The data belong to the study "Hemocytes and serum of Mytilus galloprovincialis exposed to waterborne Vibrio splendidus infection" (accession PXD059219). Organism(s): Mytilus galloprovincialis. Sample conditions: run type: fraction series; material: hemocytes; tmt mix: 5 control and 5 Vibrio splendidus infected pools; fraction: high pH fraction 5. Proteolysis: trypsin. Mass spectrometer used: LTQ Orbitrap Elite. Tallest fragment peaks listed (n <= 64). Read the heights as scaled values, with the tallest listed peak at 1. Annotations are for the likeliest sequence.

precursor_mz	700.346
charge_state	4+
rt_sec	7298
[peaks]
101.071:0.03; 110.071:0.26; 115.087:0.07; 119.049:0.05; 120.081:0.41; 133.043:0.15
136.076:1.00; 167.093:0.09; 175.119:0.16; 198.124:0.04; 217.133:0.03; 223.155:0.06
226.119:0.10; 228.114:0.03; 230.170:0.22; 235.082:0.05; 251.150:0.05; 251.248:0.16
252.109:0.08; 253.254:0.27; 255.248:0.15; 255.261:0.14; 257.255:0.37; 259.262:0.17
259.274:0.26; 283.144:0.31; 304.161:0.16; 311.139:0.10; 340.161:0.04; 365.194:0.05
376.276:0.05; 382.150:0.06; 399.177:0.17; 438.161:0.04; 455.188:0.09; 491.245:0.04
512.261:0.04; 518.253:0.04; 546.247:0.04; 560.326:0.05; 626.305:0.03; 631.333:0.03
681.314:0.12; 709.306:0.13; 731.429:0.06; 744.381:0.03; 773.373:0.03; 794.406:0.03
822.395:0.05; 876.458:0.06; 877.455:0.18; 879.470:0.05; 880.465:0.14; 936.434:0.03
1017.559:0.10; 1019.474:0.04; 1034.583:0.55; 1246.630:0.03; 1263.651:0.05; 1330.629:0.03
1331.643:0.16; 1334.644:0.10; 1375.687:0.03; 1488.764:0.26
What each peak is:
175.119 → y1 +R
304.161 → y2 +E
1034.583 → y6
1263.651 → y8 +ND
1488.764 → y10 +PQ
311.139 → b2 +YF
709.306 → b5 +FNH
822.395 → b6 +I
936.434 → b7 +N
1017.559 → y6-NH3
1246.630 → y8-NH3
1019.474 → b8-H2O
283.144 → a2
681.314 → a5
198.124 → int PQ-CO
223.155 → int HI-CO
226.119 → int PQ
251.150 → int HI
252.109 → int NH
340.161 → int PQN
365.194 → int NHI
399.177 → int FNH
455.188 → int PQND
512.261 → int FNHI
546.247 → int FFNH
731.429 → int PFK(+229.16)E
101.071 → imm Q
110.071 → imm H
120.081 → imm F
133.043 → imm C(cam)
136.076 → imm Y
230.170 → whole tag
Top candidate: YFFNHINTC(+57.02)LPQNDPFK(+229.16)EER
Match confidence: 90%
Also possible: n/a
Elemental formula: C124[13C]4H185N32[15N]O36S; Calculated mass: 2797.3485 Da; Explained intensity: 62%; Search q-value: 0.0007; From protein: Arachidonate 5-lipoxygenase (MGAL_10B037563, A0A8B6EVT8); Organism: Mytilus galloprovincialis